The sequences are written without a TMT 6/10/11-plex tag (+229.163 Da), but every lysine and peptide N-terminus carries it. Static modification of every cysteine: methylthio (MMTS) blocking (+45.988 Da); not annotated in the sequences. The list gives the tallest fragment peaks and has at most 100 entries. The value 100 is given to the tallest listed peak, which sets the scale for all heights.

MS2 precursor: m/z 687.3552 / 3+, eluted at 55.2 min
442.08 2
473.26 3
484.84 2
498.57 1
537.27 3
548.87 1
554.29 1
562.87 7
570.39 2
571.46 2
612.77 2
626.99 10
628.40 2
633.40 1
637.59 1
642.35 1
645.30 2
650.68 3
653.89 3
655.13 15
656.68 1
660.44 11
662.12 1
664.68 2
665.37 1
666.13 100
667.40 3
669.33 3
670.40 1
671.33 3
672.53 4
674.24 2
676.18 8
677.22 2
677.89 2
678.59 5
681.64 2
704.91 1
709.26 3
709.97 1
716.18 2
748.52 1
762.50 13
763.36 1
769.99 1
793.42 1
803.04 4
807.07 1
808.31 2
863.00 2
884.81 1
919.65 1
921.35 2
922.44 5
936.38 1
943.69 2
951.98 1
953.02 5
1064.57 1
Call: KFCIQQVGDM[Oxidation]TNR (very high)
Chemical formula: C81[13C]8H148N22[15N]2O25S3; Mass error: +0.9 ppm; Precursor neutral mass: 2059.044 Da
Fragment ions: y(11)-H2O++ or y(11)-NH3++ (655.13) | b(9)++ (762.50) | b(6)++ (626.99) | b(7)++ (676.18) | b(5)++ (562.87) | y(4) (537.27) | b(7)-H2O++ (667.40) | y(6) (709.26)

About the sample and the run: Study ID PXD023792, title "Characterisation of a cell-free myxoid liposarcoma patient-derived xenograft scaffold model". Source species: Homo sapiens. The digestion used trypsin. Mass spectrometer: Orbitrap Fusion. Fragmentation method: CID. Fragments were measured at unit resolution, so match them within 0.5 m/z.